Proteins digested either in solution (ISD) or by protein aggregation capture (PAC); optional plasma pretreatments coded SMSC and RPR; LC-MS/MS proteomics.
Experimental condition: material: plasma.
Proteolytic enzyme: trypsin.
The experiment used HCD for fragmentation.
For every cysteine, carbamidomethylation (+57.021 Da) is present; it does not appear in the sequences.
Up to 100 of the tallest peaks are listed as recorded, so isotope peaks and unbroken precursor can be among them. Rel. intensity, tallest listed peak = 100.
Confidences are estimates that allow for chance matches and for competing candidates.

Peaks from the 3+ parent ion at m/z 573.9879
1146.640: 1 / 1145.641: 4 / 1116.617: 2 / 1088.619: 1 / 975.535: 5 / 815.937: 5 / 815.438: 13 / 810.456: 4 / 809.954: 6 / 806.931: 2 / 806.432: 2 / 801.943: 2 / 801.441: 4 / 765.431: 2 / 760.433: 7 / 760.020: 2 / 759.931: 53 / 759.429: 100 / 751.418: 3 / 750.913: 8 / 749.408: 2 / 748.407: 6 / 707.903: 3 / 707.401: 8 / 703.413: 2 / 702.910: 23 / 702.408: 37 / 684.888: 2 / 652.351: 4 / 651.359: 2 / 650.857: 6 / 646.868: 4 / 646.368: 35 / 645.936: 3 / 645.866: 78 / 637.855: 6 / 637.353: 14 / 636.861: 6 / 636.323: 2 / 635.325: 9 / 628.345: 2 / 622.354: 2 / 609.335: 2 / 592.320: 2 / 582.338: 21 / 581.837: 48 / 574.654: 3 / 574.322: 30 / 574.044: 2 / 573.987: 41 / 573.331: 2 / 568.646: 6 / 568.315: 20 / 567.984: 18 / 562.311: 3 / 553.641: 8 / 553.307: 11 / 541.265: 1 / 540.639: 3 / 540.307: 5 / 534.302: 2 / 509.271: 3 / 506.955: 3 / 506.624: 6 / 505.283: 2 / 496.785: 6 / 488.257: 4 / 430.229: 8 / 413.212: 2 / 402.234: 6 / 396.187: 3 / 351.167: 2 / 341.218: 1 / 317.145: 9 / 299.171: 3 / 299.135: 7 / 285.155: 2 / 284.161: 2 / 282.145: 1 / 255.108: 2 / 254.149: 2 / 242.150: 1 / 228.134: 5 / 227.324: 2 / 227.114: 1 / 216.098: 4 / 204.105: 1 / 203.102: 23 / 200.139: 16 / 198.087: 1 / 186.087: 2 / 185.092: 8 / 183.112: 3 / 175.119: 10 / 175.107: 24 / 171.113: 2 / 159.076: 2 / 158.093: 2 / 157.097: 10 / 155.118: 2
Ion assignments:
y(1)-NH3	158.093
internal-GI	171.113
a(2)	175.107
y(1)	175.119
b(2)-H2O	185.092
internal-QG	186.087
internal-TN-H2O	198.087
internal-NI-CO	200.139
b(2)	203.102
b(2) isotope	204.105
internal-TN	216.098
internal-NI	228.134
internal-IQ	242.150
internal-GIN	285.155
b(3)-H2O	299.135
internal-IQG	299.171
b(3)	317.145
internal-INL	341.218
a(4)	402.234
internal-NIQG	413.212
b(4)	430.229
y(4)-NH3	488.257
y(8)^2+	496.785
y(4)	505.283
y(13)^3+	506.624
y(13)^3+ isotope	506.955
y(14)^3+	540.307
y(14)^3+ isotope	540.639
b(5)-NH3	541.265
p-H2O^3+	567.984
p-H2O^3+ isotope	568.315
p-H2O^3+ 2nd isotope	568.646
p^3+	573.987
p^3+ isotope	574.322
p^3+ 2nd isotope	574.654
y(10)^2+	581.837
y(10)^2+ isotope	582.338
y(5)-NH3	635.325
y(5)-NH3 isotope	636.323
y(11)-H2O^2+	636.861
y(11)-NH3^2+	637.353
y(11)-NH3^2+ isotope	637.855
y(11)^2+	645.866
y(11)^2+ isotope	646.368
y(11)^2+ 2nd isotope	646.868
y(5)	652.351
y(12)^2+	702.408
y(12)^2+ isotope	702.910
y(12)^2+ 2nd isotope	703.413
y(6)-NH3	748.407
y(6)-NH3 isotope	749.408
y(13)-NH3^2+	750.913
y(13)-NH3^2+ isotope	751.418
y(13)^2+	759.429
y(13)^2+ isotope	759.931
y(13)^2+ 2nd isotope	760.433
y(6)	765.431
y(14)-NH3^2+	801.441
y(14)-NH3^2+ isotope	801.943
y(14)^2+	809.954
y(14)^2+ isotope	810.456
y(8)-NH3	975.535
y(9)-NH3	1088.619
y(10)-NH3	1145.641
y(10)-NH3 isotope	1146.640
Call: TTNIQGINLLFSSRR
Probability correct: 0.99
Modified residues: none | Theoretical neutral mass: 1718.9428 Da | Share of listed intensity explained: 87% | Backbone bonds with an ion: 10 of 14 | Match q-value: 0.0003 | Measured neutral mass: 1718.942 Da | Order taken from the database: G6-I7, N8-L9, S12-R14